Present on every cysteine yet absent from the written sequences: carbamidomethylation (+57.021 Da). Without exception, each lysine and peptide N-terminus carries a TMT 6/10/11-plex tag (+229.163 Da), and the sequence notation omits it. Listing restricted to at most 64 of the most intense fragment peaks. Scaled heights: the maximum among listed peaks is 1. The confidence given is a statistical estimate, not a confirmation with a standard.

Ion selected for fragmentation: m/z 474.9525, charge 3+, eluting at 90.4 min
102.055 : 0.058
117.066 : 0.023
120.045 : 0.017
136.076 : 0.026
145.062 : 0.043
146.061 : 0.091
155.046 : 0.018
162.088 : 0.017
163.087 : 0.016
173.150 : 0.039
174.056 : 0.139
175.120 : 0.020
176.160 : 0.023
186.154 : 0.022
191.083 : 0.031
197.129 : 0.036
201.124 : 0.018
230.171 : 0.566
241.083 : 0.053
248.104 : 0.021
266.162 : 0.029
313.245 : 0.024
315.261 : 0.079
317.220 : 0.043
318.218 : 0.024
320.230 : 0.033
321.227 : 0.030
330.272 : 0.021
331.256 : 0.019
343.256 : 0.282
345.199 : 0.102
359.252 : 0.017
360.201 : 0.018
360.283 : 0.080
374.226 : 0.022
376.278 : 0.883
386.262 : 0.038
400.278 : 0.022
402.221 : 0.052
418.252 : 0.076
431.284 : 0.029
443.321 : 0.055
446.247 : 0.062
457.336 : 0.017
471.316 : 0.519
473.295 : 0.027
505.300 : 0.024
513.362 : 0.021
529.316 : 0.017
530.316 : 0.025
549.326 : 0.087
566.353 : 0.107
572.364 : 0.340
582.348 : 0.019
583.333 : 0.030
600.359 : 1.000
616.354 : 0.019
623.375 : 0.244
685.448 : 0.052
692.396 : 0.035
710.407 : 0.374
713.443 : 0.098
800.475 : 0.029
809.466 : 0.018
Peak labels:
| m/z | ion |
|---|---|
| 376.278 | y1 +K |
| 566.353 | y2 +W[+3.9949] |
| 623.375 | y3 +G |
| 710.407 | y4 +S |
| 343.256 | b1 +L |
| 471.316 | b2 +Q |
| 600.359 | b3 +E |
| 713.443 | b4 +I |
| 800.475 | b5 +S |
| 359.252 | y1-NH3 |
| 549.326 | y2-NH3 |
| 692.396 | y4-H2O |
| 582.348 | b3-H2O |
| 583.333 | b3-NH3 |
| 315.261 | a1 |
| 443.321 | a2 |
| 572.364 | a3 |
| 685.448 | a4 |
| 117.066 | int(SG-CO) |
| 145.062 | int(SG) |
| 201.124 | int(IS) |
| 248.104 | int(GW[+3.9949]) |
| 102.055 | immonium E |
| 230.171 | whole tag |
Putative IDs:
1. LQEISGW[+3.9949]K, highly likely
Elemental formula: C59[13C]8H109N13[15N]2O18; Share of listed intensity explained: 78%; Protein's organism: Desulfitobacterium hafniense; Measured neutral mass: 1421.836 Da; Order not shown by the fragments: none

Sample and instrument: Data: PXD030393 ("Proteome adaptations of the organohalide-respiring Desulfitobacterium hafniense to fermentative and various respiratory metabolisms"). Material from Desulfitobacterium hafniense DCB-2 was analysed. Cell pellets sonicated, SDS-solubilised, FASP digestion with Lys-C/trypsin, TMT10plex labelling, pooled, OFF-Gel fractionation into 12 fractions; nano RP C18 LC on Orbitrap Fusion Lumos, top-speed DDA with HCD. Sample conditions: strain: DCB-2; material: cells; extract: OFF-Gel peptide fraction; fraction: 06. The proteins had been digested by trypsin. Fragmentation was carried out by HCD, with Orbitrap Fusion Lumos as the instrument.